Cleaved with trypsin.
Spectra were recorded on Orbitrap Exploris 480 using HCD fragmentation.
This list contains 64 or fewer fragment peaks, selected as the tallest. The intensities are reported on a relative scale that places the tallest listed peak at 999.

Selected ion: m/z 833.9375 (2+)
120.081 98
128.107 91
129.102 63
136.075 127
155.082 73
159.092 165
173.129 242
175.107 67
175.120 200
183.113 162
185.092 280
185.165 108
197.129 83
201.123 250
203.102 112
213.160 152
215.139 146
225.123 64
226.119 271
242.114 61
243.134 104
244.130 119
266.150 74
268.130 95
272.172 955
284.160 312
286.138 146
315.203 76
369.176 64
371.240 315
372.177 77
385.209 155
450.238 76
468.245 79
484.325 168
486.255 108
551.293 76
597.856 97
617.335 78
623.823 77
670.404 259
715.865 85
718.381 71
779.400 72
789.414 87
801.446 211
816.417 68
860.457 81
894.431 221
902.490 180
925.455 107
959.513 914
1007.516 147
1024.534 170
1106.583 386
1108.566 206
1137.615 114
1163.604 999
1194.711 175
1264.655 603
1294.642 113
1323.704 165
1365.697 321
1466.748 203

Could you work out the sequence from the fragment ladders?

Given a precursor m/z of 833.9375 and a charge of 2+, the neutral mass equals 1665.860 Da.

y series read C-terminus first; origin at water plus a proton (19.018):
y1 175.120: +156.102 = R
y2 272.172: +97.052 = P
y3 371.240: +99.068 = V
y4 484.325: +113.085 = L/I
y5 670.404: +186.079 = W
y6 801.446: +131.042 = M
y7 902.490: +101.044 = T
y8 959.513: +57.023 = G
y9 1106.583: +147.070 = F
y10 1163.604: +57.021 = G
y11 1264.655: +101.051 = T
y12 1365.697: +101.042 = T
y13 1466.748: +101.051 = T
MH+ - last y ion: 200.12 = a gap that could be L/I + S, or T + V

From these steps alone: [gap 200.12]TTTGFGTMWLVPR. L stands for leucine or isoleucine, which have the same mass.

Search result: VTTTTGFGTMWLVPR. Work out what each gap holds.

- VT: calculated 200.116, observed 200.12
Calculated mass 1665.855 Da; observed 1665.860 Da.

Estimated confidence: firm
Annotation:
120.081 → imm. F
159.092 → imm. W
173.129 → a2
175.107 → internal-TT-28
175.120 → y1
183.113 → b2-18
185.092 → internal-TT-18
185.165 → internal-LV-28
197.129 → internal-VP
201.123 → b2
203.102 → internal-TT
213.160 → internal-LV
272.172 → y2
284.160 → b3-18
371.240 → y3
385.209 → b4-18
484.325 → y4
486.255 → b5-18
623.823 → y11-18(2+)
670.404 → y5
801.446 → y6
902.490 → y7
959.513 → y8
1106.583 → y9
1163.604 → y10
1264.655 → y11
1365.697 → y12
1466.748 → y13